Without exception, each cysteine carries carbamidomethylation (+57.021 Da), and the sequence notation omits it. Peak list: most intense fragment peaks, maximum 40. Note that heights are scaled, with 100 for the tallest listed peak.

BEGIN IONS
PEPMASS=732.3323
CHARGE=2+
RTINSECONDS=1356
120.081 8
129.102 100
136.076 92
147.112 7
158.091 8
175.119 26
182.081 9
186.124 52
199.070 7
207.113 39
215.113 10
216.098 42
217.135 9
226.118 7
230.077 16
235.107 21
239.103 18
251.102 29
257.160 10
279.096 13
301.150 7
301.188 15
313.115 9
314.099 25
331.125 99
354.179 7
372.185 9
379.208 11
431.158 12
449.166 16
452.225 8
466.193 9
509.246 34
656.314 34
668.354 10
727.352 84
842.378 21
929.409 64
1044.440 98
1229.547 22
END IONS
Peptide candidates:
1) YAGKDSDAFGGYGR: 0.99
Modifications: none
Chemical formula: C64H90N18O22
Precursor error: +1.6 ppm
Intensity explained: 58%
Backbone bonds with an ion: 9 of 13
Precursor neutral mass: 1462.650 Da
Residues the ladder does not order: Y1-A2, G3-K4, G11-G13
Fragment matches: 1044.44 is y10; 136.08 is immonium Y; 727.35 is y7; 929.41 is y9; 186.12 is internal-GK; 207.11 is a2; 656.31 is y6; 509.25 is y5; 175.12 is y1; 1229.55 is y12; 842.38 is y8; 235.11 is b2; 215.11 is y2-NH3; 257.16 is internal-AGK; 372.19 is internal-AGKD; 452.23 is y4; 158.09 is y1-NH3; 120.08 is immonium F; 301.15 is internal-GKD

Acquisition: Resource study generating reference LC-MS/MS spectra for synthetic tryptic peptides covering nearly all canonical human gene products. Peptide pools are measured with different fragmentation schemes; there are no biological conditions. The sample: run type: standard. The peptide ions were fragmented by HCD. Material: synthetic peptides.